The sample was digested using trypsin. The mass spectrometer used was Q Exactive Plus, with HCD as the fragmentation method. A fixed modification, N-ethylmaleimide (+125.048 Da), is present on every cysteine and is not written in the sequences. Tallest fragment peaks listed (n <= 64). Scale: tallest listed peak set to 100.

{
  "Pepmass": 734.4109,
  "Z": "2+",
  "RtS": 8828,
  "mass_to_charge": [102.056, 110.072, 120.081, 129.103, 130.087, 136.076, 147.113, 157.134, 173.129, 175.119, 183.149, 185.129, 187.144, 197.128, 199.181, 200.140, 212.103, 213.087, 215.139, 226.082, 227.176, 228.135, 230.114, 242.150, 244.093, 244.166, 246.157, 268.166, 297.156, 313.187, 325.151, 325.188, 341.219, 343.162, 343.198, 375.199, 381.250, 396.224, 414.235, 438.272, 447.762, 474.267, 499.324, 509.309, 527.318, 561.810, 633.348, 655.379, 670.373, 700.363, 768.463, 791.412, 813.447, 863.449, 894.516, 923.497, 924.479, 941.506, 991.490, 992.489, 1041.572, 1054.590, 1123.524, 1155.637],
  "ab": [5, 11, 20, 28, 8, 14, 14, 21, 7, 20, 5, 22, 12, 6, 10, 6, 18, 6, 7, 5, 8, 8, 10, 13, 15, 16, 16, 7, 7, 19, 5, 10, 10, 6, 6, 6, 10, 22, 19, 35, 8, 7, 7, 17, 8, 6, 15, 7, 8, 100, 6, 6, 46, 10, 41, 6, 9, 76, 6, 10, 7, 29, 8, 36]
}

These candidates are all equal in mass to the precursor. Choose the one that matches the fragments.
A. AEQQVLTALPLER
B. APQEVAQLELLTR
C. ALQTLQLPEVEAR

The answer is C. Looking at matched b and y ions, we get 1 for A, 2 for B and 15 for C.

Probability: 99%
Assigned peaks:
175.119 y1 +R
246.157 y2 +A
375.199 y3 +E
474.267 y4 +V
700.363 y6 +PE
813.447 y7 +L
941.506 y8 +Q
1054.590 y9 +L
1155.637 y10 +T
185.129 b2 +AL
313.187 b3 +Q
414.235 b4 +T
527.318 b5 +L
655.379 b6 +Q
768.463 b7 +L
923.497 y8-H2O
924.479 y8-NH3
633.348 y11-H2O++
396.224 b4-H2O
509.309 b5-H2O
157.134 a2
499.324 a5
187.144 TL-CO internal
197.128 TL-H2O internal
212.103 QT-H2O internal
215.139 TL internal
230.114 QT internal
242.150 LQ internal
325.188 LQT-H2O internal
343.198 LQT internal
102.056 immonium E